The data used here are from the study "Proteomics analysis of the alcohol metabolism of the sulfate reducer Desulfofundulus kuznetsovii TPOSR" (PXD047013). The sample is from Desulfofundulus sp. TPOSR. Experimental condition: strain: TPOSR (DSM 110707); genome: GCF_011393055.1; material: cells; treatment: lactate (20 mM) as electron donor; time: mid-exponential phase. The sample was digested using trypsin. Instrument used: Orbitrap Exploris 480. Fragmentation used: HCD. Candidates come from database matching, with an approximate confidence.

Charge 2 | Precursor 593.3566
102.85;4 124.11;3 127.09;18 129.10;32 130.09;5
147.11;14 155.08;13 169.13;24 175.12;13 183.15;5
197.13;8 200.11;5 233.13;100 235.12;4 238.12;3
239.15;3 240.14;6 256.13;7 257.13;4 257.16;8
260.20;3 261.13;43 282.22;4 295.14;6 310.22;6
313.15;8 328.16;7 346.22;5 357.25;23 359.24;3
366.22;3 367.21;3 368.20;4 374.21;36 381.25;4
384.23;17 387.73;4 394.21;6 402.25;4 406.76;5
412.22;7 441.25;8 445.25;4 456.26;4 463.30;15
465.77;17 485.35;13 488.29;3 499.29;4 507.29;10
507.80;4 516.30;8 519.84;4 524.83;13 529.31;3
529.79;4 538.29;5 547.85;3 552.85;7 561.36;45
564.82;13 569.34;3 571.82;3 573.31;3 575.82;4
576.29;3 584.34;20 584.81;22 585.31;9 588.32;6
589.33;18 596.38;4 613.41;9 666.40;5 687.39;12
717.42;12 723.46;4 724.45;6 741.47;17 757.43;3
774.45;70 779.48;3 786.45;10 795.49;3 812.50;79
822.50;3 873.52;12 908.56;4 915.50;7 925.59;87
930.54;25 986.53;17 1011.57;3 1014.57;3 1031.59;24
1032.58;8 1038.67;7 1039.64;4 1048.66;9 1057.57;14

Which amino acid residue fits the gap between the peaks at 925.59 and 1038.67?
The step is 113.08; leucine or isoleucine (L/I) has residue mass 113.08 and matches it.

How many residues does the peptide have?
10 residues.

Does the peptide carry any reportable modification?
Yes, report oxidation on M1.

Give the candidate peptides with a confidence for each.
M[Oxidation]IIAQQKPIK 99%

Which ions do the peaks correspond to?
{"y_1-H2O": 129.10, "y_1-NH3": 130.09, "y_1": 147.11, "b_2-CH4SO": 197.13, "int(AQ)": 200.11, "a_2": 233.13, "int(QK)": 257.16, "y_2": 260.20, "b_2": 261.13, "b_3-CH4SO": 310.22, "int(AQQ)": 328.16, "a_3": 346.22, "y_3": 357.25, "b_3": 374.21, "b_4-CH4SO": 381.25, "y_7^2": 406.76, "int(IAQQ)": 441.25, "b_4": 445.25, "y_8^2": 463.30, "y_4": 485.35, "y_9^2": 519.84, "prec-CH4SO^2": 561.36, "b_5": 573.31, "y_5-NH3": 596.38, "y_5": 613.41, "y_6-NH3": 724.45, "y_6": 741.47, "y_7-NH3": 795.49, "y_7": 812.50, "y_8-NH3": 908.56, "y_8": 925.59, "y_9": 1038.67}
Likely interfering peptide: KAAEVVADQVR [z=2] - y_1 175.12, y_3 402.25, b_5 499.29, y_5 588.32, y_7 786.45, y_8 915.50, y_9 986.53, y_10 1057.57